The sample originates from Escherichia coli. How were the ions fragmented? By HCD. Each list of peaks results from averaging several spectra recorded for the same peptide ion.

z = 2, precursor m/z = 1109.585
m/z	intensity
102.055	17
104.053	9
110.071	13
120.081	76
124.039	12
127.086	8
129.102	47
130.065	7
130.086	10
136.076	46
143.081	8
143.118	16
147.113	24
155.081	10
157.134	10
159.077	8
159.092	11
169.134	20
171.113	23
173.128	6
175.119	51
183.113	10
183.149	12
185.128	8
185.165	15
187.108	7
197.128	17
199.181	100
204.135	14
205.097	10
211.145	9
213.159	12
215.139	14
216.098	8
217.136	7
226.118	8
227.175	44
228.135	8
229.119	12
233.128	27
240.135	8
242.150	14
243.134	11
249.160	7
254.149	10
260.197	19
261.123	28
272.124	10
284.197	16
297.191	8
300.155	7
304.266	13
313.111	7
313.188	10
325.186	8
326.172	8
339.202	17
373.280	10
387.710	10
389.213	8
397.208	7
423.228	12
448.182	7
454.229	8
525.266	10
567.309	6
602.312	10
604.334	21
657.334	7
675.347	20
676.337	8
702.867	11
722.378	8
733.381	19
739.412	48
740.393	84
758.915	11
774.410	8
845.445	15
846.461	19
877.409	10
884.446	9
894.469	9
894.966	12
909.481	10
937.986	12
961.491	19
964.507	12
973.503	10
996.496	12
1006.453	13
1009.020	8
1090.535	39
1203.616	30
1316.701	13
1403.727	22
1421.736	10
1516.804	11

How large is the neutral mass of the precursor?
2217.155 Da; that is (m/z − 1.00728) times 2.

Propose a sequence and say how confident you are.
ILGM(+15.99)GDVLSLIEDIESKVDR (confidence 99%)

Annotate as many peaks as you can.
102.055 is imm(E); 104.053 is imm(M); 175.119 is y1; 199.181 is a2; 227.175 is b2; 272.124 is int(GDV); 284.197 is b3; 389.213 is y3; 602.312 is y10 2+; 604.334 is y5; 733.381 is y6; 758.915 is y13 2+; 846.461 is y7; 884.446 is b9-H2O; 894.469 is y16 2+; 894.966 is y16 2+ isotope; 961.491 is y8; 964.507 is y18-CH4SO 2+; 996.496 is y18 2+; 1090.535 is y9; 1203.616 is y10; 1316.701 is y11; 1403.727 is y12; 1516.804 is y13

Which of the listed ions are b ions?
b2 and b3.

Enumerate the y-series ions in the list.
y1, y3, y5, y6, y7, y8, y9, y10, y11, y12, y13, y16 and y18.